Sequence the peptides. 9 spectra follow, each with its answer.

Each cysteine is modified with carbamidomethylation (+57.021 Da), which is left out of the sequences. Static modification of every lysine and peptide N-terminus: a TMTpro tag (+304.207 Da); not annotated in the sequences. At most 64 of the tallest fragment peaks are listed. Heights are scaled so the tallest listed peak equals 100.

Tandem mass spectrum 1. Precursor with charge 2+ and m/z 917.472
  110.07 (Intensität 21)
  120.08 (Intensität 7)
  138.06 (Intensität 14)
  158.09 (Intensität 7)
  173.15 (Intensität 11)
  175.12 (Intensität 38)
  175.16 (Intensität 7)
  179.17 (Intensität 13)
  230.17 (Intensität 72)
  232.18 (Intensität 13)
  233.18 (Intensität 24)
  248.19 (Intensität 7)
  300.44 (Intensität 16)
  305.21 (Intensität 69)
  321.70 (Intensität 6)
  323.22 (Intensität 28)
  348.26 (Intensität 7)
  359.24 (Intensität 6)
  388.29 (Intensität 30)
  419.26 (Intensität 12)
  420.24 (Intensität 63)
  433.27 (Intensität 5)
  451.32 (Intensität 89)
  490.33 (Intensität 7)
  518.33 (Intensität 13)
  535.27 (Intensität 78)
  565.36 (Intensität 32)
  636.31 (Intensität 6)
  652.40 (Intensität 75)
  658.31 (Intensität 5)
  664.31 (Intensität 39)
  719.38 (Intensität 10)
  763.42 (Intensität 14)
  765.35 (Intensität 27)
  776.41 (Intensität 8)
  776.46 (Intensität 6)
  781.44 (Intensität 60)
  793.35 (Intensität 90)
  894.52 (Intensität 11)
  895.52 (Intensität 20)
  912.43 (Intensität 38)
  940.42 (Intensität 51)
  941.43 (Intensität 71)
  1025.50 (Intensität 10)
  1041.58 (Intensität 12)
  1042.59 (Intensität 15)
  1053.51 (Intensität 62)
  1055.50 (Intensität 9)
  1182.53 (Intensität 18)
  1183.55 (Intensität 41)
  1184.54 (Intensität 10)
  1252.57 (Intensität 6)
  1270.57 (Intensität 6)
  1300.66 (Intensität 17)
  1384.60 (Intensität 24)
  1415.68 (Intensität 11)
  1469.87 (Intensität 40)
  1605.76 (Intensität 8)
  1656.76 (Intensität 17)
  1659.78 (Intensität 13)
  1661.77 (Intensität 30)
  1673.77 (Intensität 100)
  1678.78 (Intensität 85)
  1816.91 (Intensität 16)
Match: DDEEFIESNK
Match confidence: 99%
Peak labels:
ion	m/z
immonium F	120.08
cleaved tag	305.21
b1	420.24
y1	451.32
b2	535.27
y2	565.36
a3	636.31
y3	652.40
b3	664.31
y4	781.44
b4	793.35
y5	894.52
a5	912.43
b5	940.42
b6	1053.51

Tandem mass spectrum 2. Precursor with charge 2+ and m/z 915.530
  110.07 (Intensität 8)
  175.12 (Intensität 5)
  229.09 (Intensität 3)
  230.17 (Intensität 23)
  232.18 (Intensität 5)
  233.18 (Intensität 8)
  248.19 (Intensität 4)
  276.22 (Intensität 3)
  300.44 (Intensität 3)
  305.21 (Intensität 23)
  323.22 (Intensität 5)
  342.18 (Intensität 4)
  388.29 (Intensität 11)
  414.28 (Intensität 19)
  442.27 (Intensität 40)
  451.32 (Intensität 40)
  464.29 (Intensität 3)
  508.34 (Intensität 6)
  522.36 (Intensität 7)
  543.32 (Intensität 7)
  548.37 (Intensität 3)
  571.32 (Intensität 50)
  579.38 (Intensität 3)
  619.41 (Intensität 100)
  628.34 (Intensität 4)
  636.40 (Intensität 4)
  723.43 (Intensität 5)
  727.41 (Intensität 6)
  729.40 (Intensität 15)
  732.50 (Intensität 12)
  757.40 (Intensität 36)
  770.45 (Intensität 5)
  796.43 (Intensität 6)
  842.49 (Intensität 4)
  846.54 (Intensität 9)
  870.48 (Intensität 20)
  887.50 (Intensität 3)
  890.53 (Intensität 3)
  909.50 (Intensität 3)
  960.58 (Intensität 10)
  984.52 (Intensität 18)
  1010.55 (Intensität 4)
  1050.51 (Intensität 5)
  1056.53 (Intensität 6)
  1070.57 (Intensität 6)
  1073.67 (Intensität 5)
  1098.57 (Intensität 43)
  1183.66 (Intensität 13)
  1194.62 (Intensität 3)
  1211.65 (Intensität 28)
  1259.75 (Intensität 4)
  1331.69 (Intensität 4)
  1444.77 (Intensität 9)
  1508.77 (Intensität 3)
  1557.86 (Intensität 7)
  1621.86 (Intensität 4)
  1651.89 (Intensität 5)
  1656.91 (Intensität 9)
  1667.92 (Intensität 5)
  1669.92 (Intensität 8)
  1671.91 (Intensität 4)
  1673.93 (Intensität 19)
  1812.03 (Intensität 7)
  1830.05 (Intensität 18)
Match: HEWLNNLPAK
Match confidence: 99%
Peak labels:
ion	m/z
immonium H	110.07
int(NN)	229.09
cleaved tag	305.21
int(LNN)	342.18
a1	414.28
b1	442.27
y1	451.32
y2	522.36
a2	543.32
b2	571.32
y3	619.41
a3	729.40
y4	732.50
b3	757.40
a4	842.49
y5	846.54
b4	870.48
y6	960.58
b5	984.52
a6	1070.57
y7	1073.67
b6	1098.57
a7	1183.66
b7-NH3	1194.62
b7	1211.65
y8	1259.75
p	1830.05

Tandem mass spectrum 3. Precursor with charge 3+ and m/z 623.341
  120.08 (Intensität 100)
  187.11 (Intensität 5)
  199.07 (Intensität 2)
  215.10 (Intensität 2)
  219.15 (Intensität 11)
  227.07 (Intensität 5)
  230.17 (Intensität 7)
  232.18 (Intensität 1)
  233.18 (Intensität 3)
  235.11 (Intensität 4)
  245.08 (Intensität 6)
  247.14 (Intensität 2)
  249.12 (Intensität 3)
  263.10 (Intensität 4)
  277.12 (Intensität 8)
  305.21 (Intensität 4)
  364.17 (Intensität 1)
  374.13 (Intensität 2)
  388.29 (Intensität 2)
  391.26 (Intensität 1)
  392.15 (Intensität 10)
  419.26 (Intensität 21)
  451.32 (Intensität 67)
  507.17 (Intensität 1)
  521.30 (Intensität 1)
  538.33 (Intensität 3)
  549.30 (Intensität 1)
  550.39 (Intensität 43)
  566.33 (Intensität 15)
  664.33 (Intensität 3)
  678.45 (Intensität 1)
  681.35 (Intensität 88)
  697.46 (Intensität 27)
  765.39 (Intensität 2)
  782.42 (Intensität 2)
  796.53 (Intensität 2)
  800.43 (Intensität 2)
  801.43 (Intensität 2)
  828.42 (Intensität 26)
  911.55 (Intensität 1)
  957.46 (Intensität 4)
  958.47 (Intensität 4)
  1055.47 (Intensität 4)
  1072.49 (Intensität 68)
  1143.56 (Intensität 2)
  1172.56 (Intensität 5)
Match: NFDFEDVFVK
Match confidence: 99%
Peak labels:
ion	m/z
immonium F	120.08
int(DV-CO)	187.11
int(DV)	215.10
int(VF-CO)	219.15
int(ED-H2O)	227.07
int(FD-CO)	235.11
int(ED)	245.08
int(VF)	247.14
int(FE-CO)	249.12
int(FD)	263.10
int(FE)	277.12
cleaved tag	305.21
int(DFE-H2O)	374.13
a1	391.26
int(DFE)	392.15
b1	419.26
y1	451.32
int(DFED)	507.17
a2	538.33
b2-NH3	549.30
y2	550.39
b2	566.33
b3-NH3	664.33
b3	681.35
y3	697.46
y4	796.53
a4	800.43
a4 M+1	801.43
b4	828.42
y5	911.55
b5	957.46
b6-NH3	1055.47
b6	1072.49

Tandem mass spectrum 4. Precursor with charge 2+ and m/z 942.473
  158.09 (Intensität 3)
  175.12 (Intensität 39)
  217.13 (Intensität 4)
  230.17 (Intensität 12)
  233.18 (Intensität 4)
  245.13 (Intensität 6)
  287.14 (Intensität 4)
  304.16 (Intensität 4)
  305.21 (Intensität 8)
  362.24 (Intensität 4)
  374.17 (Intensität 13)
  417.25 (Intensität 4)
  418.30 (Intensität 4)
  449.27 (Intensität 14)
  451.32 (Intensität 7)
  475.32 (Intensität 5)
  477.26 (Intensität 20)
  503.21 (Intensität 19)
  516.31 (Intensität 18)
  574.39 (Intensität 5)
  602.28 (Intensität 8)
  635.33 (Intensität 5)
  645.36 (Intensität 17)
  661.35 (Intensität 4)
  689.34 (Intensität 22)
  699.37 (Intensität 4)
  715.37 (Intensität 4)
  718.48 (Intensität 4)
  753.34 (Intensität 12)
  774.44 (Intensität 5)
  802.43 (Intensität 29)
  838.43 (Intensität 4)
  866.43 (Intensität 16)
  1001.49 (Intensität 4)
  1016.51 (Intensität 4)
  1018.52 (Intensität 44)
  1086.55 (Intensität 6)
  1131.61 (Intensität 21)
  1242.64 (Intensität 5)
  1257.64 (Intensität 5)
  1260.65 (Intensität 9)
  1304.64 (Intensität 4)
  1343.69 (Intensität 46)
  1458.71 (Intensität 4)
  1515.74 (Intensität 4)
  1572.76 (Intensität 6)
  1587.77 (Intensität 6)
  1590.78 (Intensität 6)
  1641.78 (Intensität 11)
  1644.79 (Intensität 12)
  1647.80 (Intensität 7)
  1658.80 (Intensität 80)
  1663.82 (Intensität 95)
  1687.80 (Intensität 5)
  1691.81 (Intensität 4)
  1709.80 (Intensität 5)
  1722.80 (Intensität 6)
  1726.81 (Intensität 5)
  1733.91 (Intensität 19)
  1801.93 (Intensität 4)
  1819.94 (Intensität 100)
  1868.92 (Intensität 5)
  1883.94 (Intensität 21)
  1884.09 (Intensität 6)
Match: GDM(ox)EIPFEEVLER
Match confidence: 99%
Peak labels:
ion	m/z
y1-NH3	158.09
y1	175.12
y2-NH3	287.14
y2	304.16
cleaved tag	305.21
b1	362.24
int(PFE)	374.17
y3	417.25
a2	449.27
b2	477.26
int(PFEE)	503.21
y4	516.31
int(PFEEV)	602.28
y5	645.36
b4-CH4SO	689.34
int(PFEEVL)	715.37
b4	753.34
b5-CH4SO	802.43
a5	838.43
b5	866.43
y8-NH3	1001.49
y8	1018.52
y9	1131.61
y10-H2O	1242.64
y10	1260.65
b9-CH4SO	1304.64
y11-CH4SO	1343.69
y12-CH4SO	1458.71
b12-H2O	1691.81
p	1883.94

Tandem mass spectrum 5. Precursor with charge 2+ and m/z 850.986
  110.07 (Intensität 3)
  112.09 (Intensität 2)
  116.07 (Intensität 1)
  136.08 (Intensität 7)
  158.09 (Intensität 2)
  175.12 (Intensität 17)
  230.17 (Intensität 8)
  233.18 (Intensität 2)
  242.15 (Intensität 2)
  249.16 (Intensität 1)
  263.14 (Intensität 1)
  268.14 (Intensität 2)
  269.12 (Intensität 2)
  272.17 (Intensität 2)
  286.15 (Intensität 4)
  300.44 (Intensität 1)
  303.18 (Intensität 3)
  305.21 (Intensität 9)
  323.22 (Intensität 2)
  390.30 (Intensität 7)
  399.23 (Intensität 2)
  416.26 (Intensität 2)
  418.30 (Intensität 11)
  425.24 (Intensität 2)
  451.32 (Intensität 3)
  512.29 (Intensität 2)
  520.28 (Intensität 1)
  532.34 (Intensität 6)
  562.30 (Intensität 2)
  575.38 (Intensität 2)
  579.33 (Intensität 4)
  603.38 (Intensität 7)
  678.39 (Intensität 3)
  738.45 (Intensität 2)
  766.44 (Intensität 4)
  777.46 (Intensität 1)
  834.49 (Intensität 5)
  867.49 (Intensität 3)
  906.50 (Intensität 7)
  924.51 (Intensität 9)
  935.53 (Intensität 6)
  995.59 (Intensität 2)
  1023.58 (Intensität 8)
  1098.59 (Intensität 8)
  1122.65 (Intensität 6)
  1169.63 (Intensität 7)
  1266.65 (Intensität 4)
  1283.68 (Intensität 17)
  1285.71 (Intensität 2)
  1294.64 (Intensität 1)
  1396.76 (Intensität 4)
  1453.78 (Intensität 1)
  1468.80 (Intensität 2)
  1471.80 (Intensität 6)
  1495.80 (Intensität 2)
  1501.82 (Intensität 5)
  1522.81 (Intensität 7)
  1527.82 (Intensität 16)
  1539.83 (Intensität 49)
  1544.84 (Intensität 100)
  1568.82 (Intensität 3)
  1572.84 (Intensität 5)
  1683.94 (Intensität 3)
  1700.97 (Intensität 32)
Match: LNAYTGVVYLQR
Match confidence: 99%
Peak labels:
ion	m/z
immonium R-NH3	112.09
immonium Y	136.08
y1-NH3	158.09
y1	175.12
y2-NH3	286.15
y2	303.18
cleaved tag	305.21
a1	390.30
y3-NH3	399.23
y3	416.26
b1	418.30
b2	532.34
y4-NH3	562.30
a3	575.38
y4	579.33
b3	603.38
y5	678.39
a4	738.45
b4	766.44
y6	777.46
y7	834.49
b5	867.49
b6-H2O	906.50
b6	924.51
y8	935.53
a7	995.59
b7	1023.58
y9	1098.59
b8	1122.65
y10	1169.63
y11-NH3	1266.65
y11	1283.68
b9	1285.71
p	1700.97

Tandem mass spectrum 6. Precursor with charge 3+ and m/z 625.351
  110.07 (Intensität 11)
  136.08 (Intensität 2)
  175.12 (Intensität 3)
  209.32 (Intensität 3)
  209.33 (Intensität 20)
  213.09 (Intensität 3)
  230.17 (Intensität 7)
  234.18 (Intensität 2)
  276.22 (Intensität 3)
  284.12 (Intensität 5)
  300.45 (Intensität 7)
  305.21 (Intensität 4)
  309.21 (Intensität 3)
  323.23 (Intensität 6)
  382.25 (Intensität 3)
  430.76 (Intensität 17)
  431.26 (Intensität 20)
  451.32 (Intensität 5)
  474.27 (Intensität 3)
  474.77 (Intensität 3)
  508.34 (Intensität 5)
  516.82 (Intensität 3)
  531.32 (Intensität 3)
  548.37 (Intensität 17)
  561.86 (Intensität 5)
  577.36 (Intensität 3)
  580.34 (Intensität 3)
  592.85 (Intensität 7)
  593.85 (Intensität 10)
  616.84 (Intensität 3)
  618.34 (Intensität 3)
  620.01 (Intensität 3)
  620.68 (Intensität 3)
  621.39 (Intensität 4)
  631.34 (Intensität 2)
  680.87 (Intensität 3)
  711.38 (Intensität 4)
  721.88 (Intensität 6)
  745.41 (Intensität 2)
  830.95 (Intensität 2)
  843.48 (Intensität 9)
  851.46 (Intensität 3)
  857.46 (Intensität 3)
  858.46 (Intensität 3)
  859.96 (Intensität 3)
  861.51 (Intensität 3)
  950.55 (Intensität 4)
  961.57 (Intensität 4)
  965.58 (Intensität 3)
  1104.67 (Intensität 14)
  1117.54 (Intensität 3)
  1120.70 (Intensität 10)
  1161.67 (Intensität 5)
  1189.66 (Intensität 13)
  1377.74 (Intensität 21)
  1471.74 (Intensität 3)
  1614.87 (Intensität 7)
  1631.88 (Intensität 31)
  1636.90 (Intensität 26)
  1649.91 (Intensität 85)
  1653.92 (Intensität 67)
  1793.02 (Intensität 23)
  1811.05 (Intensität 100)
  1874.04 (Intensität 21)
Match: RRQDSLESM(ox)K
Match confidence: 90%
Peak labels:
ion	m/z
cleaved tag	305.21
b2++	309.21
b4++	430.76
y1	451.32
b5++	474.27
b5++ M+1	474.77
y2-H2O	580.34
y3-CH4SO	621.39
b4-NH3	843.48
y6-CH4SO	950.55
a7	1161.67
b7	1189.66
p	1874.04

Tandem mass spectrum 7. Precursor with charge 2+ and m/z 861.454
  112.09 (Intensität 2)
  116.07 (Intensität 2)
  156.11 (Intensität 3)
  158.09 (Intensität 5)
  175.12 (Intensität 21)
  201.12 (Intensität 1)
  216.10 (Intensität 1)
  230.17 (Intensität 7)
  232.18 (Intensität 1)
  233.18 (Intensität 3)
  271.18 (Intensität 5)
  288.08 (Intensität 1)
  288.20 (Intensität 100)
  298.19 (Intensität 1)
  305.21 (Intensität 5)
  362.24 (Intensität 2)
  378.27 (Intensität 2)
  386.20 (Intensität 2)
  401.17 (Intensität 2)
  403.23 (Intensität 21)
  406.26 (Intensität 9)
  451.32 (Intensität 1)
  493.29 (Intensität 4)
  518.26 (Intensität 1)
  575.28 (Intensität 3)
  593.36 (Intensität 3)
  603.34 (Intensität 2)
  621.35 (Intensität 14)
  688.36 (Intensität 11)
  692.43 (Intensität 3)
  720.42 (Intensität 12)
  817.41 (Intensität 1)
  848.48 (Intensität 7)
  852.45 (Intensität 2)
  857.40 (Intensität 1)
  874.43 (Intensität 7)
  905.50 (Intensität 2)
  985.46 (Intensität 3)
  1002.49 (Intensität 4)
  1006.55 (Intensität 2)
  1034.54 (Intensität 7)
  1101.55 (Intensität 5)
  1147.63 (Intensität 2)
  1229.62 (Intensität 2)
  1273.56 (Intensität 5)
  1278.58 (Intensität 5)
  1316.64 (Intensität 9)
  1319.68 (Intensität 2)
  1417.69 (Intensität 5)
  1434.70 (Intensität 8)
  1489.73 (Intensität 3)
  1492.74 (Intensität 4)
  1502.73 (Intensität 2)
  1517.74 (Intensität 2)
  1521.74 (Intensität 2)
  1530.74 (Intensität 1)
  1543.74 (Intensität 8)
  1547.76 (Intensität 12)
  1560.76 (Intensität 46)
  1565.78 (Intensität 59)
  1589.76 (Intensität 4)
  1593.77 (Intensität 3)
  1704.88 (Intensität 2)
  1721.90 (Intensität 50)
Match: TSQVQGELGDDLR
Match confidence: 99%
Peak labels:
ion	m/z
immonium R-NH3	112.09
y1-NH3	158.09
y1	175.12
int(SQ)	216.10
y2-NH3	271.18
int(GDD)	288.08
y2	288.20
cleaved tag	305.21
a1	378.27
y3-NH3	386.20
int(LGDD)	401.17
y3	403.23
b1	406.26
b2	493.29
y4	518.26
y5	575.28
a3	593.36
b3-H2O	603.34
b3	621.35
y6	688.36
a4	692.43
b4	720.42
y7	817.41
b5	848.48
p-H2O++	852.45
y8-NH3	857.40
y8	874.43
b6	905.50
y9-NH3	985.46
y9	1002.49
a7	1006.55
b7	1034.54
y10	1101.55
b8	1147.63
y11	1229.62
y12	1316.64
b10	1319.68
b11-NH3	1417.69
b11	1434.70
p	1721.90

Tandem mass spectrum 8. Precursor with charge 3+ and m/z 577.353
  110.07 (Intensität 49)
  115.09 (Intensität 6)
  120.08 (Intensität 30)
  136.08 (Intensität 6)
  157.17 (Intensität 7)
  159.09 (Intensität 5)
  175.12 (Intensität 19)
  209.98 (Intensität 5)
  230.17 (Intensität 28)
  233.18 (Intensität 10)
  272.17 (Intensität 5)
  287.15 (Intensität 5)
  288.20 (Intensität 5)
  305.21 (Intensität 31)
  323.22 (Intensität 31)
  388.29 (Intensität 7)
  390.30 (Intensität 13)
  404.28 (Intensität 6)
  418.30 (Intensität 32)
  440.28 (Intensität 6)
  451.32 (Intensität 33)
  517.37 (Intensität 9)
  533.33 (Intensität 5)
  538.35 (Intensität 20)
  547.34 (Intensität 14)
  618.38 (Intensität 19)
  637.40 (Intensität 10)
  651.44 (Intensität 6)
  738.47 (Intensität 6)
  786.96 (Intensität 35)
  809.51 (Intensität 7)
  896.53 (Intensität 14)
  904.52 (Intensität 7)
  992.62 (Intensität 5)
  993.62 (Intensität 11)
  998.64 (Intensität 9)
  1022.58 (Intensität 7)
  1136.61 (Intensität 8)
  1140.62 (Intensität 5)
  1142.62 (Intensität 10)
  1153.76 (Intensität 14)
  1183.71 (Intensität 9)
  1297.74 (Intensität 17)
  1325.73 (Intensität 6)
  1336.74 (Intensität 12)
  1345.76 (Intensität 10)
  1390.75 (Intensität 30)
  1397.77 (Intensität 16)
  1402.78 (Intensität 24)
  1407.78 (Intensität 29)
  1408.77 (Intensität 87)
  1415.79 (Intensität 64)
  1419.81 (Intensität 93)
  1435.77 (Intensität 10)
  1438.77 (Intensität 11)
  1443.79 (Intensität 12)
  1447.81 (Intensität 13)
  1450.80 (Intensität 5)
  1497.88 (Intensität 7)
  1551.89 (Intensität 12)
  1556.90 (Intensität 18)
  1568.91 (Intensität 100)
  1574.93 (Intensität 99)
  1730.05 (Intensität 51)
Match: IEAFRASLSK
Match confidence: 99%
Peak labels:
ion	m/z
immonium F	120.08
cleaved tag	305.21
a1	390.30
b1	418.30
y1	451.32
y2	538.35
b2	547.34
b3	618.38
y3	651.44
y4	738.47
y5	809.51
b5-NH3	904.52
y8	1183.71
p	1730.05

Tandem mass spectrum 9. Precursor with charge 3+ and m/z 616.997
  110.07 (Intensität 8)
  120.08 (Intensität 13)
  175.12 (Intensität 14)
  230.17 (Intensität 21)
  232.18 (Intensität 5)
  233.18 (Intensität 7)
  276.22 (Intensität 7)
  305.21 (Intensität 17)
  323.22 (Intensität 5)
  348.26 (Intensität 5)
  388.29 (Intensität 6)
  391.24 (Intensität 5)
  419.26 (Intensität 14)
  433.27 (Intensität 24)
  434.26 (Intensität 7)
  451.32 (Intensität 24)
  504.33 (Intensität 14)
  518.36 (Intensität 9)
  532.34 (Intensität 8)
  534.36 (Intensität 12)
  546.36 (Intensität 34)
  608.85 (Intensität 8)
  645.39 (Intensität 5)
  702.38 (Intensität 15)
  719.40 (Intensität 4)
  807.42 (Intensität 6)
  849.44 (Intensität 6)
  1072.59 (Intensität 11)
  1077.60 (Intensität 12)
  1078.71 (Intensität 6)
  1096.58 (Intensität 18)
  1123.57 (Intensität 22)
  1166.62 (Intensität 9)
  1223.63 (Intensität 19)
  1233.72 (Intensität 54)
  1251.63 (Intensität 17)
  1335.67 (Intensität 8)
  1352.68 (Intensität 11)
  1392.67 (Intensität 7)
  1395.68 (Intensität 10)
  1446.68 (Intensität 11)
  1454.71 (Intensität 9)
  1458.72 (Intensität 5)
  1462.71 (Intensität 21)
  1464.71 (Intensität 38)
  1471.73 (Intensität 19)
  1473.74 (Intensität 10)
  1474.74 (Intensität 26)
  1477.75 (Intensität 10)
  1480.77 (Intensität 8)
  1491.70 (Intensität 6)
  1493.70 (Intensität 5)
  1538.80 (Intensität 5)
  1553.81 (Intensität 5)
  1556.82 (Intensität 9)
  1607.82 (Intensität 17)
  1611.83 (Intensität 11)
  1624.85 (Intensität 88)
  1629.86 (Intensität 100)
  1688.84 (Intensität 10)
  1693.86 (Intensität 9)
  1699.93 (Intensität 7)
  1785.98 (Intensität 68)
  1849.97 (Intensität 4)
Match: EREFQEQM(ox)K
Match confidence: 90%
Peak labels:
ion	m/z
immonium F	120.08
cleaved tag	305.21
b1	434.26
y1	451.32
y2-CH4SO	534.36
b3-NH3	702.38
b3	719.40
b4-NH3	849.44
b6	1123.57
a7	1223.63
b7	1251.63

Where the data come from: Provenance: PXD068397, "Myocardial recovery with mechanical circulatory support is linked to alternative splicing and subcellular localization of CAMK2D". Organism(s): Homo sapiens. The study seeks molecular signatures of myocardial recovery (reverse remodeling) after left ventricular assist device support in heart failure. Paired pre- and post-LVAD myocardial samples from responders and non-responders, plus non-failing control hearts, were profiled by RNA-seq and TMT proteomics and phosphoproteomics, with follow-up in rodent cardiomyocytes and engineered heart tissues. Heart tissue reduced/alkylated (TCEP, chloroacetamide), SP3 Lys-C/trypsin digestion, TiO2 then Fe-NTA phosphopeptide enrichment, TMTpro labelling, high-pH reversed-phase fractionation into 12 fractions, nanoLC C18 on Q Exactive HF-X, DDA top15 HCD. The peptides come from proteins digested with trypsin. Tandem mass spectra were obtained on Q Exactive HF-X. These are deconvoluted peaks, so an ion of higher charge, the precursor included, can appear at its 1+ m/z.